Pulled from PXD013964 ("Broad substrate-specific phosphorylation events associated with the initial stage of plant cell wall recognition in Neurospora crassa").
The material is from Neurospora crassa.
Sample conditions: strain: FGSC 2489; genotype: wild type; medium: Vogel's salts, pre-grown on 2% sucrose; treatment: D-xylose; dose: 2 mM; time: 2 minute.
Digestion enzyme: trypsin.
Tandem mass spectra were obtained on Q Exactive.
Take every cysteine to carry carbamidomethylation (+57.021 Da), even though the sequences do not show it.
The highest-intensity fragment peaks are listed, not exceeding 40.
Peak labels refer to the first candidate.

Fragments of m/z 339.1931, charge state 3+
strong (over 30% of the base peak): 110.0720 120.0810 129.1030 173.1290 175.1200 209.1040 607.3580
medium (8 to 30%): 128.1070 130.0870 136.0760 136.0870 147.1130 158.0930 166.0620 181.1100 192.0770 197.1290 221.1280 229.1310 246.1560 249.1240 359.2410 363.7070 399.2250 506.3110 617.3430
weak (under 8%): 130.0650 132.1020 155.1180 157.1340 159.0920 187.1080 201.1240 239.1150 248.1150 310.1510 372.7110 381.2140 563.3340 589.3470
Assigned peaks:
175.12	y1 +R
246.16	y2 +A
359.24	y3 +L
506.31	y4 +F
607.36	y5 +T
372.71	y6++ +H
201.12	b2 +SI
158.09	y1-NH3
229.13	y2-NH3
589.35	y5-H2O
363.71	y6-H2O++
399.23	y7-H2O++
173.13	a2
181.11	int. AH-CO
209.10	int. AH
221.13	int. TF-CO
239.12	int. HT
249.12	int. TF
310.15	int. AHT
110.07	H immonium
120.08	F immonium
Match: SIAHTFLAR (prob. 99%)
Modifications: none; Precursor error: -3.5 ppm; Bonds covered: 7 of 8; Protein's organism: Neurospora crassa; Measured neutral mass: 1014.557 Da; Residues whose order the peaks leave open: S1-I2